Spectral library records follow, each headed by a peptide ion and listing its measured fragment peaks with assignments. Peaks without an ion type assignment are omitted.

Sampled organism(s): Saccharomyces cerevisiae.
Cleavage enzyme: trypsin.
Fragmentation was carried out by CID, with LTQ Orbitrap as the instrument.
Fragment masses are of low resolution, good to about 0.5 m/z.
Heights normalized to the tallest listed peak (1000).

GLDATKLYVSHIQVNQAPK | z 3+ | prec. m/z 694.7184
244.16=202 (y2)
286.14=96 (b3)
440.26=95 (b5-H2O)
458.34=113 (b5)
517.86=226 (y9^2)
557.35=282 (y5)
561.62=320 (y10^2)
576.25=114 (y15^3)
593.38=450 (b11^2)
611.18=157 (y11^2)
638.29=879 (y17^3 or y6-H2O)
641.06=124 (b12-H2O^2)
650.24=521 (b12^2)
656.39=411 (y6)
657.43=114 (y6 isotope)
681.43=92 (b7-H2O)
714.25=150 (b13^2)
749.19=942 (y13^2)
754.62=93 (b14-H2O^2)
763.74=157 (b14^2)
766.40=115 (y7-H2O)
767.46=373 (y7-NH3)
768.63=124 (y7-NH3 isotope)
784.46=1000 (y7)
785.49=301 (y7 isotope)
813.23=686 (y14^2)
820.74=175 (b15^2)
862.50=142 (b8)
863.54=468 (y15^2)
884.78=237 (b16^2)
897.60=648 (y8)
898.74=476 (y8 isotope)
920.26=679 (b17^2)
956.83=622 (y17^2)
961.42=179 (b9)
1030.54=86 (b10-H2O)
1048.48=241 (b10)
1049.53=112 (b10 isotope)
1121.55=115 (y10)
1185.68=88 (b11)
Chance of being right: 99%

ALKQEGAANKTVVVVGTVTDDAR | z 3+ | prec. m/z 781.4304
246.20=59 (y2)
476.32=65 (y4)
577.35=217 (y5)
578.38=34 (y5 isotope)
606.42=141 (b12^2)
656.26=189 (b13^2)
676.40=87 (y6)
677.41=19 (y6 isotope)
705.67=409 (b14^2)
746.27=84 (b15-H2O^2)
755.14=1000 (b15^2)
769.49=102 (b8)
770.50=58 (b8 isotope)
816.44=148 (y8-H2O)
834.40=555 (y8)
835.51=119 (y8 isotope)
874.74=212 (b18-H2O^2)
883.78=323 (b18^2)
933.82=309 (b19^2)
991.66=35 (b20^2)
1032.58=77 (y10)
1040.27=140 (b21-H2O^2)
1049.35=163 (b21^2)
1113.66=33 (y11-H2O)
1131.61=69 (y11)
1132.61=25 (y11 isotope)
Chance of being right: 99%